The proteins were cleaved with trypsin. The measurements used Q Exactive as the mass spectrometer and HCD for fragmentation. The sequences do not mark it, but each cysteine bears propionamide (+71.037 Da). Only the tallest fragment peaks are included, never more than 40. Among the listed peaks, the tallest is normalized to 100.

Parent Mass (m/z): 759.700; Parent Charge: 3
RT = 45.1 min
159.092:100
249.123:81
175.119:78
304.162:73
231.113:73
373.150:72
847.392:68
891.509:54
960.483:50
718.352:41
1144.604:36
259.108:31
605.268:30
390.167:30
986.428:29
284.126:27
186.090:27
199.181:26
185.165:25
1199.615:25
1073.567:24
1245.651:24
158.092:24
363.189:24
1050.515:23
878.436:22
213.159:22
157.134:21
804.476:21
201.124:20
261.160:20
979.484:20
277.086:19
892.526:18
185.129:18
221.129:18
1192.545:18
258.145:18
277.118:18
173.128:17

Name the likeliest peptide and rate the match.
#1 M(ox)EILDNNWTALLELWDER (99%)

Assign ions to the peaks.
[(157.134, "internal-AL-28"), (158.092, "y1-17"), (159.092, "immonium W"), (175.119, "y1"), (185.129, "internal-AL"), (277.086, "b2"), (304.162, "y2"), (390.167, "b3"), (605.268, "y4"), (718.352, "y5"), (847.392, "y6"), (960.483, "y7"), (1073.567, "y8"), (1144.604, "y9"), (1245.651, "y10")]

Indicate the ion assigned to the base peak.
The ion at m/z 159.092 is immonium W, corresponding to the immonium ion of tryptophan.

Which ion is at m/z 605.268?
Peak m/z 605.268 -> y4: the last 4 residues (WDER), charge 1+.

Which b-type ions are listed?
b2 and b3.